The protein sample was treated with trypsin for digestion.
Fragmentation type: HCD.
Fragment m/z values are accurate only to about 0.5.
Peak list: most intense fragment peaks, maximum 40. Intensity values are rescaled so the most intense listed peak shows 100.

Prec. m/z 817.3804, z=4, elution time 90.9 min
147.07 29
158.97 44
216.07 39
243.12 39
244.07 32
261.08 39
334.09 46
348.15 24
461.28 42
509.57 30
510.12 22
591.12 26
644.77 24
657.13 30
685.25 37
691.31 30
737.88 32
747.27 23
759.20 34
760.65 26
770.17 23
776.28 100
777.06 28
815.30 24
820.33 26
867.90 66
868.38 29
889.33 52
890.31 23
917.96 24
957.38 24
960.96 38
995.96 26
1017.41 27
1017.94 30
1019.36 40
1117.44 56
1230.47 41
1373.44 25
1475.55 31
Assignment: (cam)-KNSGDGC(cam)LESQLSVFLDEIC(cam)HETELSNK
Chance of being right: 50%
Other possibilities: K(cam)NSGDGC(cam)LESQLSVFLDEIC(cam)HETELSNK (10%); KNSGD(cam)GC(cam)LESQLSVFLDEIC(cam)HETELSNK (10%); something else (30%)
Same sequence; the site is what is uncertain.
Precursor neutral mass: 3265.492 Da
Peaks accounted for, assuming the first:
- 776.28: b7
- 867.90: y14++
- 1117.44: y9
- 889.33: b8
- 461.28: y4
- 1230.47: y10
- 1019.36: b18++
- 243.12: y2-H2O
- 261.08: y2
- 960.96: y16++
- 759.20: b7-NH3
- 737.88: y12++
- 509.57: b9++
- 1017.94: y17++
- 691.31: y6
- 147.07: y1
- 820.33: y7
- 348.15: y3
- 957.38: y8
- 890.31: b8 isotope